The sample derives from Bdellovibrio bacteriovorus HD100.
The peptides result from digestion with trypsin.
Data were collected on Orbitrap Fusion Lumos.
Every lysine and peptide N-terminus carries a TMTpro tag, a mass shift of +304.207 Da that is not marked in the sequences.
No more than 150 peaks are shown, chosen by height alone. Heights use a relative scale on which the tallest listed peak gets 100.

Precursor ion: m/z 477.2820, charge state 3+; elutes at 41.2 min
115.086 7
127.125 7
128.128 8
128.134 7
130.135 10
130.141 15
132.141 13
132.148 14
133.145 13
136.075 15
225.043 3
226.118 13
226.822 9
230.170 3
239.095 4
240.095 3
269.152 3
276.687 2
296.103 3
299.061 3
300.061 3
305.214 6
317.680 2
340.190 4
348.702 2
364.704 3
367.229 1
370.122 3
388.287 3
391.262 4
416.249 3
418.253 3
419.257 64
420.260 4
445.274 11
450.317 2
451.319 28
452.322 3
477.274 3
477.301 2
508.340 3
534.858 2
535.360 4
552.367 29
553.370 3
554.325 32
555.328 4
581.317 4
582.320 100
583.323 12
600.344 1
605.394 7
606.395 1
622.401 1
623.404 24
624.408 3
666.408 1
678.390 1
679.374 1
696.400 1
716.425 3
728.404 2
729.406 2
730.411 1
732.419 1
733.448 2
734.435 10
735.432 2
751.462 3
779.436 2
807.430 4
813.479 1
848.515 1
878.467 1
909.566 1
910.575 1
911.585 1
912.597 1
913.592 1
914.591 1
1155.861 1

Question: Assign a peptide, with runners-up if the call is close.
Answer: NYPQATK
Estimated probability: 99%

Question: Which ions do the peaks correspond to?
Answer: 451.319 (y1); 552.367 (y2); 276.687 (y2^2); 623.404 (y3); 751.462 (y4); 848.515 (y5); 419.257 (b1); 582.320 (b2); 679.374 (b3); 807.430 (b4); 878.467 (b5); 605.394 (y3-H2O); 733.448 (y4-H2O); 734.435 (y4-NH3); 367.229 (y4-H2O^2); 416.249 (y5-NH3^2); 391.262 (a1); 554.325 (a2); 779.436 (a4); 226.118 (internal-PQ); 136.075 (imm Y); 305.214 (cleaved tag); 127.125 (reporter); 128.128 (reporter); 128.134 (reporter); 130.135 (reporter); 130.141 (reporter); 132.141 (reporter); 132.148 (reporter); 133.145 (reporter); 420.260 (b1+i); 452.322 (y1+i); 553.370 (y2+i); 555.328 (a2+i); 583.323 (b2+i); 606.395 (y3-H2O+i); 624.408 (y3+i); 735.432 (y4-NH3+i)

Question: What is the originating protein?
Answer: Inosine-5'-monophosphate dehydrogenase (guaB, Q6MLD1), residues 204 to 210.

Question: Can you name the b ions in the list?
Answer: b1, b2, b3, b4 and b5.

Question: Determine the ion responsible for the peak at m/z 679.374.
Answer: mz=679.374; ion=b3; description=the first 3 residues (NYP), charge 1+

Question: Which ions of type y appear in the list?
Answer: y1, y2, y3, y4 and y5.